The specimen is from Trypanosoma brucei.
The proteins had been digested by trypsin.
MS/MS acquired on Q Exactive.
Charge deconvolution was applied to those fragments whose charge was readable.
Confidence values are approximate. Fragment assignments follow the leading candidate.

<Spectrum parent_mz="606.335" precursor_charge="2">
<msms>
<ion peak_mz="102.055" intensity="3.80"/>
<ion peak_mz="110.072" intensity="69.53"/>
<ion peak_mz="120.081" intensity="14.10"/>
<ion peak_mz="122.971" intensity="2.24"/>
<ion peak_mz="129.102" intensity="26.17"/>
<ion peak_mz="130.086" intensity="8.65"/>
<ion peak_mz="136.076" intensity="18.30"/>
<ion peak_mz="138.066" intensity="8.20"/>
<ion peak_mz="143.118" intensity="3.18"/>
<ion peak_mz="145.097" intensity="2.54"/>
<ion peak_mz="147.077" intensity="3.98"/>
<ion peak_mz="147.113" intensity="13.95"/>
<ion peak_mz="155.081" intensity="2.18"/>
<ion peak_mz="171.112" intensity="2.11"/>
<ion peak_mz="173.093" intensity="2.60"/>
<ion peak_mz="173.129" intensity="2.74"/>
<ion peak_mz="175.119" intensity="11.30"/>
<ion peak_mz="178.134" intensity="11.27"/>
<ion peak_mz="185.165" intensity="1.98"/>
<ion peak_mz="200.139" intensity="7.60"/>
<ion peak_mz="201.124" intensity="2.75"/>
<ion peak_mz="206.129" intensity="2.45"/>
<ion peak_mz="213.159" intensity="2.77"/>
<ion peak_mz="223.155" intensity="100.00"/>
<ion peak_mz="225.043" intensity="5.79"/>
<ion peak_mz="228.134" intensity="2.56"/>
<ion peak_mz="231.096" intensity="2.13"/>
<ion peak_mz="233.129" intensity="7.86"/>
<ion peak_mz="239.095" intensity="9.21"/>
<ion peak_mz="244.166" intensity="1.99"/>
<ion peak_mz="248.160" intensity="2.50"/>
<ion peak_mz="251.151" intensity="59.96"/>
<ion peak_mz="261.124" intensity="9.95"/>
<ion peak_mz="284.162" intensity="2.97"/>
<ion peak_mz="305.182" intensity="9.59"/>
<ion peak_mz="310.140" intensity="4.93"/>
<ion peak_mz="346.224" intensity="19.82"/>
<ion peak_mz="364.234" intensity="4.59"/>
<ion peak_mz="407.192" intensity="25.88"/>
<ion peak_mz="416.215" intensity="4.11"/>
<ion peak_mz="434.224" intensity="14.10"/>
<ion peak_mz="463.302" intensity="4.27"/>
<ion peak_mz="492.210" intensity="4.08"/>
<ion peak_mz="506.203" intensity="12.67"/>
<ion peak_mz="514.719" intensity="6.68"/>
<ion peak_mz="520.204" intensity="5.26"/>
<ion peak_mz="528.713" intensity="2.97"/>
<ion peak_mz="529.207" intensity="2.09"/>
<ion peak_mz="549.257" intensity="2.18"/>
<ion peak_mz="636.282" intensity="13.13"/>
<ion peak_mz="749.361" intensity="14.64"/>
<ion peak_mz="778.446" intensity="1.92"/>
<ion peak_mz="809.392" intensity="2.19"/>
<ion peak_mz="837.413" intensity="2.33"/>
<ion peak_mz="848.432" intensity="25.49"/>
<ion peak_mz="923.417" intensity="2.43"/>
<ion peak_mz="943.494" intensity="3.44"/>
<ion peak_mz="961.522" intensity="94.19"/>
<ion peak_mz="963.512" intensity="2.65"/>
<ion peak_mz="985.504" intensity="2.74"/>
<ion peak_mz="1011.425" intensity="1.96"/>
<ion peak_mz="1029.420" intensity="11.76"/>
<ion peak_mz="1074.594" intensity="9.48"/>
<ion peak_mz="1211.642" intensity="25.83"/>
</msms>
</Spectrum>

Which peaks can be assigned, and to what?
immonium E 102.055 | immonium H 110.072 | y1-H2O 129.102 | y1-NH3 130.086 | y1 147.113 | internal LS-CO 173.129 | internal IV-CO 185.165 | internal LS 201.124 | internal IV 213.159 | a2 223.155 | y2 248.160 | b2 251.151 | y3 305.182 | b3-H2O 346.224 | b3 364.234 | y4-H2O 416.215 | y4 434.224 | b4 463.302 | y5 549.257 | y6 636.282 | y7 749.361 | b7 778.446 | y8 848.432 | y9-H2O 943.494 | y9 961.522 | y10 1074.594

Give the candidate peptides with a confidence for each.
HIIVLSDEGTK
Conf.: confident, 99%

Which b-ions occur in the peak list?
b2, b3, b4 and b7.

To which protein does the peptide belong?
VWFA domain-containing protein (Tb07.26A24.970, Q57X62), residues 410 to 420.